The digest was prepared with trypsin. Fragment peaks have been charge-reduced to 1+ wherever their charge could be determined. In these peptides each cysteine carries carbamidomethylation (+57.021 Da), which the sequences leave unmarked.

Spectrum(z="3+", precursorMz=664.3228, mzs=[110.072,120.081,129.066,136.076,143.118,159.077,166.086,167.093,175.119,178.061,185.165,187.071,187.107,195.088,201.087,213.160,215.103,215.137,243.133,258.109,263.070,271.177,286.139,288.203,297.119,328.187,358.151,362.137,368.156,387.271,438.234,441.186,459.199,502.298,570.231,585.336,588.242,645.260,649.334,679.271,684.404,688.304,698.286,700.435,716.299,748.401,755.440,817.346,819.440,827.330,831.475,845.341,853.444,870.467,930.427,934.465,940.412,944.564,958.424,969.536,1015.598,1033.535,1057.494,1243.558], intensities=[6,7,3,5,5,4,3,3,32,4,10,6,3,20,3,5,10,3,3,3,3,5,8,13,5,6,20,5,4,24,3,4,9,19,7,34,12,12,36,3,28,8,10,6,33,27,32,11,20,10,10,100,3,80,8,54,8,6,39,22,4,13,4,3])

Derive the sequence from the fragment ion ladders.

The precursor is at m/z 664.3228, its charge is 3+, and its neutral mass is 1989.947 Da.

y ladder as read from the C-terminus, with water plus a proton (19.018) as the base:
y1 175.119: +156.101 = R
y2 288.203: +113.084 = L/I
y3 387.271: +99.068 = V
y4 502.298: +115.027 = D
y5 649.334: +147.036 = M(+15.99)
y6 748.401: +99.067 = V
y7 819.440: +71.039 = A
y8 934.465: +115.025 = D
y9 1033.535: +99.070 = V
Final y -> MH+: 957.42 = an unresolved gap

b ions, from the N-terminus, starting at a proton (1.007):
b2 195.088: +194.081 = a gap, perhaps G + H
b3 358.151: +163.063 = Y
b4 459.199: +101.048 = T
b5 588.242: +129.043 = E
b6 645.260: +57.018 = G
b7 716.299: +71.039 = A
b8 845.341: +129.042 = E
b9 958.424: +113.083 = L/I
b10 1057.494: +99.070 = V
b? 1243.558: +186.064 = a gap, perhaps W, or A + D, or E + G

These singly charged ions give only part of the sequence: [194.081]YTEGAELVDAVM[+15.9949]DVLR. Mass does not tell L from I, so L stands for either.

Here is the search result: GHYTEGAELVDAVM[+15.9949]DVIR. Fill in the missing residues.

194.081 Da is GH, whose residues add up to 194.080.
Total: 1989.947 Da calculated, 1989.947 Da from the precursor.

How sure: confident
Identified fragments:
175.12 y_1 +R
288.20 y_2 +I
387.27 y_3 +V
502.30 y_4 +D
649.33 y_5 +M[+15.9949]
748.40 y_6 +V
819.44 y_7 +A
934.47 y_8 +D
1033.54 y_9 +V
195.09 b_2 +GH
358.15 b_3 +Y
459.20 b_4 +T
588.24 b_5 +E
645.26 b_6 +G
716.30 b_7 +A
845.34 b_8 +E
958.42 b_9 +L
1057.49 b_10 +V
1243.56 b_12 +DA
271.18 y_2-NH3
585.34 y_5-CH4SO
684.40 y_6-CH4SO
755.44 y_7-CH4SO
870.47 y_8-CH4SO
969.54 y_9-CH4SO
441.19 b_4-H2O
570.23 b_5-H2O
698.29 b_7-H2O
827.33 b_8-H2O
940.41 b_9-H2O
167.09 a_2
688.30 a_7
817.35 a_8
930.43 a_9
129.07 int. GA
159.08 int. EG-CO
185.17 int. LV-CO
187.07 int. EG
187.11 int. VD-CO
201.09 int. AE
213.16 int. LV
215.10 int. VD
215.14 int. EL-CO
243.13 int. EL
258.11 int. EGA
263.07 int. M[+15.9949]D
286.14 int. VDA
328.19 int. LVD
362.14 int. VM[+15.9949]D
110.07 Imm-H
136.08 Imm-Y